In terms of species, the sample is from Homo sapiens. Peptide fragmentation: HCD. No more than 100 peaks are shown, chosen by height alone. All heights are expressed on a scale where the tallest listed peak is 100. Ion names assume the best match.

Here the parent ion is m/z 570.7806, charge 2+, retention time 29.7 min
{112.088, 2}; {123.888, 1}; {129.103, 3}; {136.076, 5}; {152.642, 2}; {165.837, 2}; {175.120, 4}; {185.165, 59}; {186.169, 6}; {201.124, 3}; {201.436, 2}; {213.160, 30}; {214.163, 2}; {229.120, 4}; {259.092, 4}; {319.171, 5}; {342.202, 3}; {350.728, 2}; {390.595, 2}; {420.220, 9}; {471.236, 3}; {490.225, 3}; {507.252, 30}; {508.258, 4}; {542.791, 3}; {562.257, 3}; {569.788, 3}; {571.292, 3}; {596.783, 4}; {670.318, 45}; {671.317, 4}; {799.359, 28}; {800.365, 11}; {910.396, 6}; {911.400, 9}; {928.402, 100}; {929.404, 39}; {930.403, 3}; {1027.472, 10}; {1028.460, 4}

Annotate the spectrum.
175.120 is y1, 319.171 is y3, 420.220 is y4, 507.252 is y5, 670.318 is y6, 799.359 is y7, 928.402 is y8, 1027.472 is y9, 213.160 is b2, 342.202 is b3, 490.225 is y5-NH3, 910.396 is y8-H2O, 185.165 is a2, 201.124 is internal-VE-CO, 229.120 is internal-VE, 259.092 is internal-EE, 112.088 is immonium R-NH3, 136.076 is immonium Y, 186.169 is a2 13C, 214.163 is b2 13C, 508.258 is y5 13C, 671.317 is y6 13C, 800.365 is y7 13C, 929.404 is y8 13C, 930.403 is y8 13C2

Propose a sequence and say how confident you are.
LVEEYSTSGR - confident, 99%